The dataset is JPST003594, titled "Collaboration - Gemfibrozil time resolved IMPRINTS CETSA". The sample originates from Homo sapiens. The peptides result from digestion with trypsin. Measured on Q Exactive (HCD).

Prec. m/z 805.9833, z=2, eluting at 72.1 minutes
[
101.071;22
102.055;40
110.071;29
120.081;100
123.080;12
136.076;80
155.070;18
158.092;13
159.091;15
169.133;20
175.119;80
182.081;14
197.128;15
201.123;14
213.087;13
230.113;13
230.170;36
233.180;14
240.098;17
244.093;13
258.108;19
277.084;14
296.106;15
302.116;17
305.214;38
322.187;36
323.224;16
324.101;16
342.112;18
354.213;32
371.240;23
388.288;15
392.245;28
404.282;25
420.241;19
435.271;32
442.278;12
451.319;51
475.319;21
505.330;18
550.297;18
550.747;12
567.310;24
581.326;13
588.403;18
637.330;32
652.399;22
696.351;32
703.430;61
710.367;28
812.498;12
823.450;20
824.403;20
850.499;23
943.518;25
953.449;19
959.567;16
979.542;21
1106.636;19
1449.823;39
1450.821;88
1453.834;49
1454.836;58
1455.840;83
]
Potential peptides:
  (tmtpro)-SLFFGSILAPVR, probability 0.99
Modified residues: a TMTpro tag on the N-terminus; Elemental formula: C71[13C]7H124N16[15N]2O18; Monoisotopic mass: 1609.9517 Da; Bond coverage: 8 of 11; Neutral mass: 1609.952 Da
Peak assignments:
120.081 → immonium F
158.092 → y1-NH3
175.119 → y1
305.214 → intact tag
354.213 → y3-NH3
371.240 → y3
392.245 → b1
442.278 → y4
505.330 → b2
652.399 → b3
812.498 → y8
943.518 → b6
959.567 → y9
1106.636 → y10